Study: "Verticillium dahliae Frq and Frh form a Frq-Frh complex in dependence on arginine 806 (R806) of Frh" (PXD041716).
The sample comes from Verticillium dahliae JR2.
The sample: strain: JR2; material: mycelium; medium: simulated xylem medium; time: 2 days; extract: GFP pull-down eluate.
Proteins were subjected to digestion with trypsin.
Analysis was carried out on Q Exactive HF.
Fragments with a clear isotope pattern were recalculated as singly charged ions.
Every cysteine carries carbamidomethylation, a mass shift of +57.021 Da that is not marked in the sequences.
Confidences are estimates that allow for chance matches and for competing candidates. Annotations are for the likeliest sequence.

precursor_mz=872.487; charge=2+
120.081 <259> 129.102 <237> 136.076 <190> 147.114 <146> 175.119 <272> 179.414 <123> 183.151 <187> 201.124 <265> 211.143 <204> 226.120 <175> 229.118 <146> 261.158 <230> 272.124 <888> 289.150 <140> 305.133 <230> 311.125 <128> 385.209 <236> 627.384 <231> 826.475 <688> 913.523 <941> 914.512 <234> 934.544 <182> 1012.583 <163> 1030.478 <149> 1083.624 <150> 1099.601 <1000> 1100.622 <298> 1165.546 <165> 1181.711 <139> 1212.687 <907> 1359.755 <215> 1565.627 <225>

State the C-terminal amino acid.
Arginine [R].

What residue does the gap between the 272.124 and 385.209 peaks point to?
That is a gap of 113.085, so it matches leucine or isoleucine (L/I) (residue mass 113.084).

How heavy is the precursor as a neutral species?
A neutral mass of 1742.959 Da follows from (m/z − 1.00728) × 2.

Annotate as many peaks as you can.
y1 +R = 175.119, y8 = 826.475, y9 +S = 913.523, y10 +V = 1012.583, y11 +S = 1099.601, y12 +L = 1212.687, y13 +F = 1359.755, b3 +DGV = 272.124, b4 +L = 385.209, int LS = 201.124, int VE = 229.118, int LF = 261.158, immonium F = 120.081

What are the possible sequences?
DGVLFLSVSPGLVEVGR [almost certain, 99%]